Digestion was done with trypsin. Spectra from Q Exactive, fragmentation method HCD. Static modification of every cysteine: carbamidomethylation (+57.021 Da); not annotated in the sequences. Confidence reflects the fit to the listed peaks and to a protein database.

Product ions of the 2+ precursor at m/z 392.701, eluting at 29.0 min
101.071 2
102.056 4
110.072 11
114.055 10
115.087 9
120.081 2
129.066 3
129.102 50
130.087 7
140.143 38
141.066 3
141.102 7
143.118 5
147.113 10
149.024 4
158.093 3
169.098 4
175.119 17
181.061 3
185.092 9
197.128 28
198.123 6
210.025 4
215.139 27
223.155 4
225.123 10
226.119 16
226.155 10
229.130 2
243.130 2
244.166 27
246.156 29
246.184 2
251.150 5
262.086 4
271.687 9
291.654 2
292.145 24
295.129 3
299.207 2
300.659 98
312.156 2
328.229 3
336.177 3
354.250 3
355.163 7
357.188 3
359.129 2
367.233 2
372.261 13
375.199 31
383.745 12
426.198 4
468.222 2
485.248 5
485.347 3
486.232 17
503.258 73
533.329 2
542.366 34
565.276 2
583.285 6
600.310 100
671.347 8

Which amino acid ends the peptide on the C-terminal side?
Residue: arginine (R).

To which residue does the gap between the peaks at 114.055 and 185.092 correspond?
Gap of 71.037 observed, consistent with residue mass 71.037 for alanine (A).

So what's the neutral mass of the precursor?
783.387 Da, which is the difference m/z − 1.00728 multiplied by 2.

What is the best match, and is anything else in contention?
(ac)-AAPQEAR
Confidence in the match: 0.99
Other possibilities: none

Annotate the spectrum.
y1	175.119
y2	246.156
y3	375.199
y4	503.258
y5	600.310
y5++	300.659
y6	671.347
y6++	336.177
b1	114.055
b2	185.092
y1-NH3	158.093
y2-NH3	229.130
y3-H2O	357.188
y4-H2O	485.248
y4-NH3	486.232
y4-H2O++	243.130
y5-NH3	583.285
y5-H2O++	291.654
y5-NH3++	292.145
int AP-CO	141.102
int AP	169.098
int PQ-CO	198.123
int PQ	226.119
int PQE	355.163
int APQE	426.198
immonium Q	101.071
immonium E	102.056

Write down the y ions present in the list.
y1, y2, y3, y4, y5 and y6.

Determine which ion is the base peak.
The ion observed at m/z 600.310 is y5. It represents the last 5 residues (PQEAR), charge 1+.

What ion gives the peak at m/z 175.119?
It is y1 at m/z 175.119: the last residue (R), charge 1+.

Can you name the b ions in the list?
b1 and b2.